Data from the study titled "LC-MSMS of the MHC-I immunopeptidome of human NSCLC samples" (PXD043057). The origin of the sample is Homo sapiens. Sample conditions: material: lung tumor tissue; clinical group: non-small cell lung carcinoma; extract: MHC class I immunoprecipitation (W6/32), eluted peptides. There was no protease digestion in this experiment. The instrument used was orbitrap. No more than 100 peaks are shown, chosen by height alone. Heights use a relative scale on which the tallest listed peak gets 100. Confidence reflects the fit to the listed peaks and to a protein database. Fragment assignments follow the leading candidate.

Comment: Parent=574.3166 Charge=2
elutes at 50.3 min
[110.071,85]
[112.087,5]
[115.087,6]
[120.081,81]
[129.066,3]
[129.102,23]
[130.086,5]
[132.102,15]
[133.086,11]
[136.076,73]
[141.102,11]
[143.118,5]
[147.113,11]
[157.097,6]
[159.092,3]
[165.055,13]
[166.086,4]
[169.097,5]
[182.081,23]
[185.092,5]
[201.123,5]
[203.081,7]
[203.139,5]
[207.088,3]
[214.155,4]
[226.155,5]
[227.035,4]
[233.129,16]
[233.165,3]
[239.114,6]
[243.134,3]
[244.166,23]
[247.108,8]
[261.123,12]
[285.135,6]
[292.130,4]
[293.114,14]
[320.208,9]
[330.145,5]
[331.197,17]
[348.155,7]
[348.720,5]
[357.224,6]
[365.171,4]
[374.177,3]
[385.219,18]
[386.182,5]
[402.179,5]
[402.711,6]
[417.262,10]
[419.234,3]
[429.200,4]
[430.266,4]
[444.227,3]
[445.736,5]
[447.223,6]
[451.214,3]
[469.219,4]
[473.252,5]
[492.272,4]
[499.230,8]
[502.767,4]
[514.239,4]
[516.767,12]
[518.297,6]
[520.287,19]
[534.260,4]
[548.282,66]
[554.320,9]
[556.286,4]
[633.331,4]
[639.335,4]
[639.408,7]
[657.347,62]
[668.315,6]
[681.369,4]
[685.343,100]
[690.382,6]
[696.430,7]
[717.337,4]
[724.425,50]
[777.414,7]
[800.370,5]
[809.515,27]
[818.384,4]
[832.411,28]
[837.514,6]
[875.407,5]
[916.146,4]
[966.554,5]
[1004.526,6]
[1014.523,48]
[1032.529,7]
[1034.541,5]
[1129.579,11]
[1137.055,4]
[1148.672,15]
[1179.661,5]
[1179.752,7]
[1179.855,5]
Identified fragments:
- immonium H, 110.07
- immonium R-NH3, 112.09
- immonium F, 120.08
- immonium Y, 136.08
- y1, 182.08
- a2, 233.17
- y2-H2O, 293.11
- b3, 417.26
- b4, 554.32
- a6, 696.43
- b6, 724.43
- a7, 809.52
- b7, 837.51
- b8, 966.55
- y8, 1034.54
Peptide matches: {"IFRHLGLEY": "98%"}
Monoisotopic mass: 1146.6186 Da; Share of listed intensity explained: 32%; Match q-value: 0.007; Source protein: DNA-directed DNA/RNA polymerase mu (POLM, Q9NP87); Location: 478-486; Taxon: Homo sapiens